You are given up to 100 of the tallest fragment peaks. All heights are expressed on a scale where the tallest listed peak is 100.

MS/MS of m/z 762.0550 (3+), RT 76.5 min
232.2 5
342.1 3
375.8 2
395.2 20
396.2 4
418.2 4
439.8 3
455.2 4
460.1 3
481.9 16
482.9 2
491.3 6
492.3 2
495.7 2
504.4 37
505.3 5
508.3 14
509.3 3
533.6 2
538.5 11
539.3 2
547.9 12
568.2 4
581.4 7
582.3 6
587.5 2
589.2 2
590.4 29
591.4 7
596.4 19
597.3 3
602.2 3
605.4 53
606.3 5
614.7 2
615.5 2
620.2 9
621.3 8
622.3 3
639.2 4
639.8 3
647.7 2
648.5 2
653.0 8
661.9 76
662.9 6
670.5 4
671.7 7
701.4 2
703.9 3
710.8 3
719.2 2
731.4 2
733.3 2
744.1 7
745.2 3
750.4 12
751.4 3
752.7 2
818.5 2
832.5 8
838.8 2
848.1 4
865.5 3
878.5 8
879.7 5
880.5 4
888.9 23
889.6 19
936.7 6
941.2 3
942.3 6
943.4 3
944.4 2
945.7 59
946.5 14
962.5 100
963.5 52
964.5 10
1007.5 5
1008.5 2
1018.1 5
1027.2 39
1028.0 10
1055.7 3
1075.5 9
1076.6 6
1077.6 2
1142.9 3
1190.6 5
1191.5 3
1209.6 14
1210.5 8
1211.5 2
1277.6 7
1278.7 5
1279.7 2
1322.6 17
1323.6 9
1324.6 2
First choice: (+304.21)-SVVC(+57.02)QESDLPDELLYGR, very high
Mods: a TMTpro tag on the N-terminus and carbamidomethylation on C4
Mass error: +2.4 ppm
Matched intensity: 69%
Bonds covered: 12 of 16
Species: Homo sapiens
Measured neutral mass: 2283.143 Da
Residues whose order the peaks leave open: S1-V2, C4-Q5, D11-E12, G16-R17
Peak identities:
232.2 y(2)
395.2 y(3)
396.2 y(3) M+1
481.9 y(8)++
491.3 b(2)
492.3 b(2) M+1
504.4 b(6)++
508.3 y(4)
509.3 y(4) M+1
538.5 y(9)++
547.9 b(7)++
590.4 b(3)
591.4 b(3) M+1
605.4 b(8)++
661.9 b(9)++
703.9 y(12)++
750.4 y(6) or b(4)
832.5 b(12)++
848.1 y(14)++
865.5 y(7)
878.5 b(5)
945.7 b(14)++
962.5 y(8)
963.5 y(8) M+1
1007.5 b(6)
1008.5 b(6) M+1
1027.2 b(15)++
1075.5 y(9)
1190.6 y(10)
1209.6 b(8)
1210.5 b(8) M+1
1277.6 y(11)
1278.7 y(11) M+1
1322.6 b(9)
1323.6 b(9) M+1

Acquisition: The sample was taken from Homo sapiens. Conditions of this sample: material: retina (macular punch inferior to fovea); mixed in multiplex: post-mortem interval 12 h and 18 h, 7 donors; fraction: high pH fraction 20% acetonitrile. Digestion enzyme: trypsin. How were the spectra acquired? On Orbitrap Eclipse, using CID. Low-resolution MS/MS; allow 0.5 m/z on fragment masses.